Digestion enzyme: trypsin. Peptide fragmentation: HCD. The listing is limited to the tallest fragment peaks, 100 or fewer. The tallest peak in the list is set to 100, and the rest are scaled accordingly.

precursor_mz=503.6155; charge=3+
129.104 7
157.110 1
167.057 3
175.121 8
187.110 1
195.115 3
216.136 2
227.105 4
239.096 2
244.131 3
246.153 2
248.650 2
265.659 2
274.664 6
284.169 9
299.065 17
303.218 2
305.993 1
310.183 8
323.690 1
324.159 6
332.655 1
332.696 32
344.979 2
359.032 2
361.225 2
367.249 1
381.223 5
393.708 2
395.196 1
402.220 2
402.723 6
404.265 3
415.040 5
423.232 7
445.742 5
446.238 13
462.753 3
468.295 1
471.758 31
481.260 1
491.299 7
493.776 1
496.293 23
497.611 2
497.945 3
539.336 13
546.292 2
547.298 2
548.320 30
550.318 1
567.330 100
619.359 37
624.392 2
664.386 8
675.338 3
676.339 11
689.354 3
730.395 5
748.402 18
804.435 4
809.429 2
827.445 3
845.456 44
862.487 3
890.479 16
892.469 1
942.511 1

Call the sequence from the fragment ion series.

The 3+ precursor at m/z 503.6155 corresponds to a neutral mass of 1507.825 Da.

y ladder as read from the C-terminus, with water plus a proton (19.018) as the base:
y1 175.121: +156.103 = R
y2 303.218: +128.097 = K
y3 404.265: +101.047 = T
y4 491.299: +87.034 = S
y5 548.320: +57.021 = G
y6 619.359: +71.039 = A
y7 748.402: +129.043 = E
y8 845.456: +97.054 = P
y9 942.511: +97.055 = P
Delta (MH+ - last y): 566.32 = a gap that this step does not resolve

We read the b series from the N-terminus, starting from a proton (1.007):
b? 367.249: +366.242 = a gap that this step does not resolve
b? 496.293: +129.044 = E
b? 567.330: +71.037 = A
b? 664.386: +97.056 = P
b? 890.479: +226.093 = a gap, perhaps E + P

From these steps alone: (366.242 Da)EAPPEAGSTKR.

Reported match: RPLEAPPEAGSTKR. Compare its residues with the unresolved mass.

366.242: RPL, 366.238 by calculation
Total: 1507.811 Da calculated, 1507.825 Da from the precursor.

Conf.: near certain, 99%
Fragment matches: y1-H2O+ = 157.110; y1+ = 175.121; int(PP) = 195.115; int(PE) = 227.105; y4++ = 246.153; b4++ = 248.650; y5-H2O++ = 265.659; y5++ = 274.664; b5++ = 284.169; y2+ = 303.218; y6++ = 310.183; b6-H2O++ = 323.690; int(PPE) = 324.159; b6++ = 332.696; b3+ = 367.249; b7++ = 381.223; int(EAPP) = 395.196; y3+ = 404.265; y8++ = 423.232; b8++ = 445.742; y9-H2O++ = 462.753; a4+ = 468.295; y9++ = 471.758; b9++ = 481.260; y4+ = 491.299; b4+ = 496.293; precursor-H2O+++ = 497.611; precursor-NH3+++ = 497.945; a5+ = 539.336; y5+ = 548.320; b5+ = 567.330; y6+ = 619.359; b6+ = 664.386; y7-H2O+ = 730.395; y7+ = 748.402; y8-H2O+ = 827.445; y8+ = 845.456; a8+ = 862.487; b8+ = 890.479; y9+ = 942.511